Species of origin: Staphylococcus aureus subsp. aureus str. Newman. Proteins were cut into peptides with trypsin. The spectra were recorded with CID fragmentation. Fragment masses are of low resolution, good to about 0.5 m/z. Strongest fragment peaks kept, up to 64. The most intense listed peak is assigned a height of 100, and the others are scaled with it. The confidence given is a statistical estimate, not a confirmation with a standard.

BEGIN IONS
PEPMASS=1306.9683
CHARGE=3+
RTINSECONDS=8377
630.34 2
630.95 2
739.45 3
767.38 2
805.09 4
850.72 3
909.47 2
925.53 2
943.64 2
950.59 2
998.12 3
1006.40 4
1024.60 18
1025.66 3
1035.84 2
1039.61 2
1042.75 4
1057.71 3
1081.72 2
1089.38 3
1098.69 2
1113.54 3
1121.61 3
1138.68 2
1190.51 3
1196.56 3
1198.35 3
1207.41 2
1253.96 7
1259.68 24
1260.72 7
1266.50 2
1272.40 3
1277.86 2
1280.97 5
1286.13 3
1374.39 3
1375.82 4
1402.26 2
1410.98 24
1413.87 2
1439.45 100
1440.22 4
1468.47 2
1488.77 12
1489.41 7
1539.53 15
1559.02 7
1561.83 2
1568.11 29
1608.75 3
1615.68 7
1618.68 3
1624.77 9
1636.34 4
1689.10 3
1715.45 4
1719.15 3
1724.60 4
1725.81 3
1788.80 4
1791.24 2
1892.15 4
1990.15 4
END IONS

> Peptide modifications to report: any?
Yes. The peptide carries the following: carbamidomethylation on C31.

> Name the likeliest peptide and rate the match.
GVSVEAELGTVGGQEDDVVADGIIYADPKEC[Carbamidomethyl]QELVEK 0.99

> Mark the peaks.
805.09 y13²⁺, 925.53 b10-H2O, 943.64 b10, 1024.60 b11-H2O, 1025.66 b11-H2O+i, 1042.75 b11, 1081.72 b12-H2O, 1089.38 y19²⁺, 1253.96 y22²⁺, 1259.68 y10, 1260.72 y10+i, 1410.98 y25²⁺, 1413.87 b15, 1439.45 y26²⁺, 1488.77 y27²⁺, 1539.53 y28²⁺, 1568.11 y29²⁺, 1624.77 y30²⁺, 1689.10 y31²⁺, 1724.60 y32²⁺, 1892.15 y16, 1990.15 y17-NH3